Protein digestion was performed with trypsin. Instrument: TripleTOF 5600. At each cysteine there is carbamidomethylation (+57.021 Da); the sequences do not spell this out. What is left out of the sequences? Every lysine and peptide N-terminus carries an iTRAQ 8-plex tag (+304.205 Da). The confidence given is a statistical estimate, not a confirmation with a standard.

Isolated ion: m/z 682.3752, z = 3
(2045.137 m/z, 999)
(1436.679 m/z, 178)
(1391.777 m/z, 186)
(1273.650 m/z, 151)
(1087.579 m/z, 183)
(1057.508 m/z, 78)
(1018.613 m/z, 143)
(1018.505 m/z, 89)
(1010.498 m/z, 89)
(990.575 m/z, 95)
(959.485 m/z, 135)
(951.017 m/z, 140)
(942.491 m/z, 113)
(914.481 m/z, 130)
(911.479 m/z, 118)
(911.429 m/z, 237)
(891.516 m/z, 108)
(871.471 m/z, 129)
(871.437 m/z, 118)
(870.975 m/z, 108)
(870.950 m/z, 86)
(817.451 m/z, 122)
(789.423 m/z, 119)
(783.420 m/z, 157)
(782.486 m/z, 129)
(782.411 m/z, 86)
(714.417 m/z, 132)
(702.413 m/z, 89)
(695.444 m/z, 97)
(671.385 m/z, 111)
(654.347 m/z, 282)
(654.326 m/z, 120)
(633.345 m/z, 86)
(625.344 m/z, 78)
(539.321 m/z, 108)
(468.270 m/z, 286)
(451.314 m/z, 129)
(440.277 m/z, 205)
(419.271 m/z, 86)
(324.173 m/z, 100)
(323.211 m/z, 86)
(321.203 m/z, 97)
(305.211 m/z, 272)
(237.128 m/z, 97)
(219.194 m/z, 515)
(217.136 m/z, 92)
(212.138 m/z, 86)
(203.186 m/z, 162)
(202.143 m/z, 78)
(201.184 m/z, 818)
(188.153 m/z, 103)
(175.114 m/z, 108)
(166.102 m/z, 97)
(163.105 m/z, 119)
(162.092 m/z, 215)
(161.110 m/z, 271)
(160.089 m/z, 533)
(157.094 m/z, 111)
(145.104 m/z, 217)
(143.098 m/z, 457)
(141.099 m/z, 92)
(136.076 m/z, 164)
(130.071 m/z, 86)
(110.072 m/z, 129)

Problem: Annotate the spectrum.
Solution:
y1	451.314
y3	695.444
y4	782.486
y9	1391.777
y11(2+)	789.423
b1	468.270
b2	539.321
b3	654.347
b4	782.411
b5	911.429
b6	1010.498
y6-NH3	1018.613
a1	440.277
Imm-Y	136.076
cleaved tag	305.211

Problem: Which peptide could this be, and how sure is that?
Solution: YADQEVPRSPFK
Confidence: very high, 99%

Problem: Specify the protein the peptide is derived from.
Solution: Filamin-C (Flnc, Q8VHX6), residues 1520 to 1531.

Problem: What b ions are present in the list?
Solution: b1, b2, b3, b4, b5 and b6.